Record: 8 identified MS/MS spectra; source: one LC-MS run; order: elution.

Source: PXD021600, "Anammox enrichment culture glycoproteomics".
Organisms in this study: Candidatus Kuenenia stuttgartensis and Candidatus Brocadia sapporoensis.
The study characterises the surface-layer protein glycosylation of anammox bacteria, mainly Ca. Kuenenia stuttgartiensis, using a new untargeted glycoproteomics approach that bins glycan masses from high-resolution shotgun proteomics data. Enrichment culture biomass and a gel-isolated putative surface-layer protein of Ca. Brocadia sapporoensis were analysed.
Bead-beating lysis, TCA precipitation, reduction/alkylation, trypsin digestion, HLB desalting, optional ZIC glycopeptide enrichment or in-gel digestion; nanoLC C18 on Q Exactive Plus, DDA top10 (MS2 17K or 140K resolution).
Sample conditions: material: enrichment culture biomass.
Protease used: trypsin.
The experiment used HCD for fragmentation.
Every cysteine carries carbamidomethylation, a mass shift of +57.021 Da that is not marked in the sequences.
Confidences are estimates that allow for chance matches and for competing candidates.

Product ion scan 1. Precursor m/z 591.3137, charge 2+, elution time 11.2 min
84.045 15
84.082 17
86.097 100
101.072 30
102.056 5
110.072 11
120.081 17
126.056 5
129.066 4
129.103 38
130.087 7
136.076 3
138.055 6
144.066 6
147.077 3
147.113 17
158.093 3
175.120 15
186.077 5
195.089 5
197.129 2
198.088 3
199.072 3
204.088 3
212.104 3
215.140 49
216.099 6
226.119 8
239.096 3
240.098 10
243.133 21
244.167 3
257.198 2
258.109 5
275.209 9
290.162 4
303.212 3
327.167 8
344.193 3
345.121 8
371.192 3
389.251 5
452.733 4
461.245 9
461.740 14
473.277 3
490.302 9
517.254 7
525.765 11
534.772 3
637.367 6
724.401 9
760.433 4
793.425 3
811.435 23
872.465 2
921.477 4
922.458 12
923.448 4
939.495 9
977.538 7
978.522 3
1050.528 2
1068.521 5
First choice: IEQSSFTNKK 0.99
Molecular formula: C51H84N14O18 | Protein: Transcriptional regulator MraZ (mraZ, Q1Q6B8)
Ion assignments:
84.045	immonium E-H2O
84.082	immonium K-NH3
86.097	immonium L/I
101.072	immonium Q
102.056	immonium E
120.081	immonium F
129.103	y(1)-H2O
130.087	y(1)-NH3
147.113	y(1)
198.088	internal QS-H2O
215.140	a(2)
216.099	internal QS
240.098	internal EQ-H2O
243.133	b(2)
257.198	y(2)-H2O
258.109	internal EQ
275.209	y(2)
344.193	internal TNK
371.192	b(3)
389.251	y(3)
461.245	y(8)-H2O²⁺
461.740	y(8)-NH3²⁺
473.277	y(4)-NH3
490.302	y(4)
525.765	y(9)-H2O²⁺
534.772	y(9)²⁺
637.367	y(5)
724.401	y(6)
793.425	y(7)-H2O
811.435	y(7)
921.477	y(8)-H2O
922.458	y(8)-NH3
939.495	y(8)
1050.528	y(9)-H2O
1068.521	y(9)

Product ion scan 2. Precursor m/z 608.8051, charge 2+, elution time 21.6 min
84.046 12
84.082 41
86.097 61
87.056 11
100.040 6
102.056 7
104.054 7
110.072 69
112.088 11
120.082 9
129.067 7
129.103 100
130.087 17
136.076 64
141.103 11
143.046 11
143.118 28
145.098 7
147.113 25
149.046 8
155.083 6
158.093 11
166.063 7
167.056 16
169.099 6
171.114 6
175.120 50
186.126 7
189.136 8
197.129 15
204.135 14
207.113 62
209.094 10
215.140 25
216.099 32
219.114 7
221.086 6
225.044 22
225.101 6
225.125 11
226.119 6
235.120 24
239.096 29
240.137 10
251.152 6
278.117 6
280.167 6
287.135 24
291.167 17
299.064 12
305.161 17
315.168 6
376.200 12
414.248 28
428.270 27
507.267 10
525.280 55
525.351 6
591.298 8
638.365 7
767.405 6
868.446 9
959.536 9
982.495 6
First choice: AYNTEIPHSGK 0.99
Molecular formula: C53H81N15O18 | Protein: Transcription termination factor Rho (rho, Q1PUV0)
Ion assignments:
84.046	immonium E-H2O
84.082	immonium K-NH3
86.097	immonium L/I
87.056	immonium N
102.056	immonium E
110.072	immonium H
129.103	y(1)-H2O
130.087	y(1)-NH3
136.076	immonium Y
147.113	y(1)
186.126	y(2)-H2O
204.135	y(2)
207.113	a(2)
291.167	y(3)
507.267	y(5)-H2O
525.280	y(5)
638.365	y(6)
767.405	y(7)
868.446	y(8)
982.495	y(9)

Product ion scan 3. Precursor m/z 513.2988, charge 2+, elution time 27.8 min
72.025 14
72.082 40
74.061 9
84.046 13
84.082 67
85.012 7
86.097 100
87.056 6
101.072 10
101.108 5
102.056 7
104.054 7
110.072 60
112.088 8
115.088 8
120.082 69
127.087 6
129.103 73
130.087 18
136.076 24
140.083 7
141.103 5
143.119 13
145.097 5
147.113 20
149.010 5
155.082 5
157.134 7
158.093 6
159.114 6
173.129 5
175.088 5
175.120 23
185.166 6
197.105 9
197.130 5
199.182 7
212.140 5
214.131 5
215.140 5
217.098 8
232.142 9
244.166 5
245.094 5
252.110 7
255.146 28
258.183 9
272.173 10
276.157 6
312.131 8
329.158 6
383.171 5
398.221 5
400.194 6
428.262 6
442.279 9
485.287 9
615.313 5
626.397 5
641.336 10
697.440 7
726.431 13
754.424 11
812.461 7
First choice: GRDAIAGLPR 0.99
Molecular formula: C43H76N16O13
Ion assignments:
86.097	immonium L/I
112.088	immonium R-NH3
158.093	y(1)-NH3
175.120	y(1)
197.105	b(2)-NH3
214.131	b(2)
255.146	y(2)-NH3
272.173	y(2)
312.131	b(3)-NH3
329.158	b(3)
383.171	b(4)-NH3
398.221	y(8)-NH3²⁺
400.194	b(4)
442.279	y(4)
626.397	y(6)
641.336	b(7)
697.440	y(7)
726.431	a(8)
754.424	b(8)
812.461	y(8)

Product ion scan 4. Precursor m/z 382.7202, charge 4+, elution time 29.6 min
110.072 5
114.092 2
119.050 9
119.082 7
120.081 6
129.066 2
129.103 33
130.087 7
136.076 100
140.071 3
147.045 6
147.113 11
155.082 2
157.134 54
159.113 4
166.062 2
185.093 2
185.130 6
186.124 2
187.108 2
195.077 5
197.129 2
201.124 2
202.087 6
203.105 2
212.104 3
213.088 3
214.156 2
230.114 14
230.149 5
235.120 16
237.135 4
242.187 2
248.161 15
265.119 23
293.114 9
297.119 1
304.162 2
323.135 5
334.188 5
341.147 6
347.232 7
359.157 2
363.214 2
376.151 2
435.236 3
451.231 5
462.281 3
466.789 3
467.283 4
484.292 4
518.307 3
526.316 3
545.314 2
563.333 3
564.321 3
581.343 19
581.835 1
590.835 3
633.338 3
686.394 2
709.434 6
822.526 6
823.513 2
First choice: AIYETQIKPHVTK 0.99
Molecular formula: C70H114N18O20 | Protein: Ketol-acid reductoisomerase (NADP(+)) (ilvC, Q1PW68)
Ion assignments:
110.072	immonium H
129.103	y(1)-H2O
130.087	y(1)-NH3
136.076	immonium Y
147.113	y(1)
157.134	a(2)
185.130	b(2)
201.124	internal VT
212.104	internal TQ-H2O
230.114	internal TQ
230.149	y(2)-H2O
235.120	internal PH
237.135	internal HV
242.187	internal IK
248.161	y(2)
265.119	internal YE-CO
293.114	internal YE
334.188	internal PHV
341.147	internal ETQ-H2O
347.232	y(3)
359.157	internal ETQ
363.214	internal KPH
435.236	internal PHVT
462.281	internal KPHV
466.789	y(8)-H2O²⁺
467.283	y(8)-NH3²⁺
484.292	y(4)
526.316	y(9)²⁺
563.333	y(5)-H2O
564.321	y(5)-NH3
581.343	y(5)
581.835	y(10)-H2O²⁺
590.835	y(10)²⁺
709.434	y(6)
822.526	y(7)

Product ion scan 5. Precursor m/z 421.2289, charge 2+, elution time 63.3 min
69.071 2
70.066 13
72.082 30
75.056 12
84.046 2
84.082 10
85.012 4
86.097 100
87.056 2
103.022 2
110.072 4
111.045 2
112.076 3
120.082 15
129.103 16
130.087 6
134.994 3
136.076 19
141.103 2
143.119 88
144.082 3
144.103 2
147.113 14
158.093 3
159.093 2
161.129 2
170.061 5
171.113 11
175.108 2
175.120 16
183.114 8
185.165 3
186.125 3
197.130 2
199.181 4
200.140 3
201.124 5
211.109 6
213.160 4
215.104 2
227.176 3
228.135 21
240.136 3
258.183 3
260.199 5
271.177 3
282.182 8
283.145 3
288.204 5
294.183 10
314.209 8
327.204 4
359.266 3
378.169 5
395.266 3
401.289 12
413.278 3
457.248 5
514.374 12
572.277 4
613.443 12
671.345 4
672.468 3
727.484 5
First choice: GIVDYFK 0.98
Molecular formula: C41H60N8O11 | Protein: Glycine C-acetyltransferase (kbl, Q1PZB5)
Ion assignments:
72.082	immonium V
84.082	immonium K-NH3
86.097	immonium L/I
120.082	immonium F
129.103	y(1)-H2O
130.087	y(1)-NH3
136.076	immonium Y
143.119	a(2)
147.113	y(1)
171.113	b(2)
185.165	internal IV-CO
213.160	internal IV
215.104	internal VD
294.183	y(2)
378.169	internal VDY
457.248	y(3)
572.277	y(4)
671.345	y(5)
Another precursor seems to contribute: LNVLLLR [z=2] - y(1) 175.120, b(2) 228.135, y(2) 288.204, b(3) 327.204, y(3) 401.289, y(4) 514.374, y(5) 613.443, y(6) 727.484

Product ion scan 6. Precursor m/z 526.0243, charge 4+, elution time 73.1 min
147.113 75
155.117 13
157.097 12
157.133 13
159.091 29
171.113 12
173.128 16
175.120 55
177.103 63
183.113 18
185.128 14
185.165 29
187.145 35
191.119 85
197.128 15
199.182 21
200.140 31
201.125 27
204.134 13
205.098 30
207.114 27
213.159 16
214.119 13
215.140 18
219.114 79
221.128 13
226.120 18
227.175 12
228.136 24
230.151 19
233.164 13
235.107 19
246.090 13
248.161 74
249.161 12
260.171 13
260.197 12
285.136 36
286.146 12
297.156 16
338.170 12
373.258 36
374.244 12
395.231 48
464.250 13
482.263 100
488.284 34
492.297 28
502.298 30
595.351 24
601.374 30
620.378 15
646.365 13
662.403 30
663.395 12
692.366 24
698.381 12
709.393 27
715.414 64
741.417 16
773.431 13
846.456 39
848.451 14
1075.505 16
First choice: FAADKLKEM(+15.99)DAGVNLSFTK 0.90
Molecular formula: C93H149N23O30S | Protein: Hydroxylamine oxidoreductase (hao, Q1PX48)
Ion assignments:
147.113	y(1)
191.119	a(2)
219.114	b(2)
228.136	internal AGV
230.151	y(2)-H2O
248.161	y(2)
395.231	y(3)
464.250	y(4)-H2O
482.263	y(4)
595.351	y(5)
646.365	b(6)
692.366	y(6)-NH3
709.393	y(6)
848.451	y(8)-NH3

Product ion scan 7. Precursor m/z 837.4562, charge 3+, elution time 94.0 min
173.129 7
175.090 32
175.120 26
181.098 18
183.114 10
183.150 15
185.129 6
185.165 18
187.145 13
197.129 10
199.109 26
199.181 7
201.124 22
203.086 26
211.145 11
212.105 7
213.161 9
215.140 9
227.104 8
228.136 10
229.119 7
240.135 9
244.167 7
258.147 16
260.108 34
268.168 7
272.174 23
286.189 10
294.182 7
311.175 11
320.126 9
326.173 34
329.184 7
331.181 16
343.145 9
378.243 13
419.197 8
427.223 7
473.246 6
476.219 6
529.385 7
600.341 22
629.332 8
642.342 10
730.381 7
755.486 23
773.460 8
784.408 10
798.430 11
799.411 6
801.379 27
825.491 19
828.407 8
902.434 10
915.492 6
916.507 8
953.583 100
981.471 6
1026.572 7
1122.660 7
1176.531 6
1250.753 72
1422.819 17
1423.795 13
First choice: AMGVTPIDFGVGDPTVPTPEIIRK 0.90
Molecular formula: C113H184N28O34S | Protein: LL-diaminopimelate aminotransferase (dapC, Q1Q3U7)
Ion assignments:
175.090	a(2)
203.086	b(2)
240.135	internal GVT-H2O
258.147	internal GVT
260.108	b(3)
286.189	y(2)-NH3
320.126	internal DFG
326.173	internal PID
378.243	y(6)²⁺
419.197	internal DFGV
427.223	internal TPID
529.385	y(4)
629.332	internal PIDFGV
755.486	y(6)
953.583	y(8)
1250.753	y(11)

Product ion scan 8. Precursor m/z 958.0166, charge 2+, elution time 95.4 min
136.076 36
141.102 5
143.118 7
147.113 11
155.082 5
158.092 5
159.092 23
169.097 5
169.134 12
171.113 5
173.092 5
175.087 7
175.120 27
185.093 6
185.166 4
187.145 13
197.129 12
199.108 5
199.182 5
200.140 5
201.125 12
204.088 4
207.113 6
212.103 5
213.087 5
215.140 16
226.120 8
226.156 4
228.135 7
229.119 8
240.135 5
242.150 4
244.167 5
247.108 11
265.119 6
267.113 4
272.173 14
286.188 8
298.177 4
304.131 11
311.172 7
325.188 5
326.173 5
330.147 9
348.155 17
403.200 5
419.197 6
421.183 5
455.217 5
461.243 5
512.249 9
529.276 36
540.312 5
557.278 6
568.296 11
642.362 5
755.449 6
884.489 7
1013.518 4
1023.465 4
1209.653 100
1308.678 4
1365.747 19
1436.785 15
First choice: YTTIAGVPVEELIPQER 0.99
Molecular formula: C86H139N21O28 | Protein: Malate dehydrogenase (mdh, A0A2C9CJS7)
Ion assignments:
136.076	immonium Y
158.092	y(1)-NH3
169.134	internal VP-CO
175.120	y(1)
187.145	internal TI-CO
197.129	internal VP
201.125	internal VE-CO
215.140	internal TI
226.120	internal PQ
228.135	internal AGV
229.119	internal VE
242.150	internal IAG
247.108	b(2)-H2O
265.119	b(2)
325.188	internal AGVP
326.173	internal PVE
348.155	b(3)-H2O
455.217	internal PVEE
461.243	b(4)-H2O
512.249	y(4)-NH3
529.276	y(4)
642.362	y(5)
755.449	y(6)
884.489	y(7)
1209.653	y(10)
1365.747	y(12)
1436.785	y(13)